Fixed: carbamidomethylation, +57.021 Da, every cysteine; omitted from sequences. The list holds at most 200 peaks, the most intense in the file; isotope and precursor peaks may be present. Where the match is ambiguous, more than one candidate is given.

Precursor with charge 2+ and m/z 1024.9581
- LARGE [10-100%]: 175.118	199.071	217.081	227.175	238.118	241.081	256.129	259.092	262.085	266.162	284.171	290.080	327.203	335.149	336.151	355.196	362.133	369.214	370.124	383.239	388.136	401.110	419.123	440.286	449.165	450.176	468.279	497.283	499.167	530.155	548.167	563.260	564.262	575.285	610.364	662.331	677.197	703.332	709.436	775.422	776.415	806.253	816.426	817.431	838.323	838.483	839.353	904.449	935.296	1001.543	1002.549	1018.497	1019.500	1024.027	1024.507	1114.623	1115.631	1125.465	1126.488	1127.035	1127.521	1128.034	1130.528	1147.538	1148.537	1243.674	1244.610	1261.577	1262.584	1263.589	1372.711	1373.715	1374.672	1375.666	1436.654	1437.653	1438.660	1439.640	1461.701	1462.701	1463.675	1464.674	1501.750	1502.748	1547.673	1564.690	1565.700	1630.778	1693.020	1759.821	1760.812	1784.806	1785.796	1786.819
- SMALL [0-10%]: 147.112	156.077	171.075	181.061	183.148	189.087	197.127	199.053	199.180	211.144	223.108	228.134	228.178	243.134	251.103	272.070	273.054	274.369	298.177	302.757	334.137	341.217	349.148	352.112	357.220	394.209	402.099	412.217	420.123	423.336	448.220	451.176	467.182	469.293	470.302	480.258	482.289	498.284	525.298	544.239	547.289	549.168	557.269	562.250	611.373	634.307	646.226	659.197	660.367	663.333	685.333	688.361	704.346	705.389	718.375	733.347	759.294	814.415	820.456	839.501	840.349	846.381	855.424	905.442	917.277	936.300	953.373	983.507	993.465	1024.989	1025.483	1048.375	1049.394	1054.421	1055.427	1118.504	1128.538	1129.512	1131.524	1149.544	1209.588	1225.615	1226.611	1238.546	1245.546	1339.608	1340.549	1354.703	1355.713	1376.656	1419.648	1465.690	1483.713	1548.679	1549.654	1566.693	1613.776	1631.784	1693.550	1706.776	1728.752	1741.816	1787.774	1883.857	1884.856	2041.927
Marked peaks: 147.11 = y1, 262.09 = a2, 266.16 = y2-H2O, 272.07 = b2-H2O, 284.17 = y2, 290.08 = b2, 327.20 = int. VIN, 370.12 = int. EEE-H2O, 383.24 = y3, 388.14 = int. EEE, 401.11 = b3-H2O, 419.12 = b3, 420.12 = b3 M+1, 480.26 = y4-NH3, 497.28 = y4, 498.28 = y4 M+1, 530.16 = b4-H2O, 548.17 = b4, 549.17 = b4 M+1, 610.36 = y5, 611.37 = y5 M+1, 659.20 = b5-H2O, 677.20 = b5, 709.44 = y6, 806.25 = b6, 820.46 = y7-H2O, 838.48 = y7, 917.28 = b7-H2O, 935.30 = b7, 936.30 = b7 M+1, 1001.54 = y8, 1002.55 = y8 M+1, 1048.38 = b8, 1114.62 = y9, 1115.63 = y9 M+1, 1243.67 = y10, 1354.70 = y11-H2O, 1355.71 = y11-H2O M+1, 1372.71 = y11, 1373.72 = y11 M+1, 1501.75 = y12, 1502.75 = y12 M+1, 1613.78 = y13-NH3, 1630.78 = y13, 1631.78 = y13 M+1, 1741.82 = y14-H2O, 1759.82 = y14, 1760.81 = y14 M+1
Suggested sequence: CEEEEEEIYEVINVHK, probability 0.99
Mods: only the fixed ones
Theoretical neutral mass: 2047.9045 Da
Bonds covered: 14 of 15
From protein: RE28319p (FipoQ, Q8IGU5)
Observed mass: 2047.902 Da
Order taken from the database: C1-E2

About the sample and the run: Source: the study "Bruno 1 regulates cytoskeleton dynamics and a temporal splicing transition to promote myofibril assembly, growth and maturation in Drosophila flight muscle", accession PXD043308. Species: Drosophila melanogaster. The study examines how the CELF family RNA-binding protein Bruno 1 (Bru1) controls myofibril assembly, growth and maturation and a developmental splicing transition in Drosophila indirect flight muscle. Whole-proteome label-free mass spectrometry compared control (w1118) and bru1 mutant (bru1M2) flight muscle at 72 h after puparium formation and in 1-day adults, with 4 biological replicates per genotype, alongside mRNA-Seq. Recorded for this sample: material: flight muscle. Proteins were cut into peptides with trypsin. Acquired on Q Exactive HF with HCD.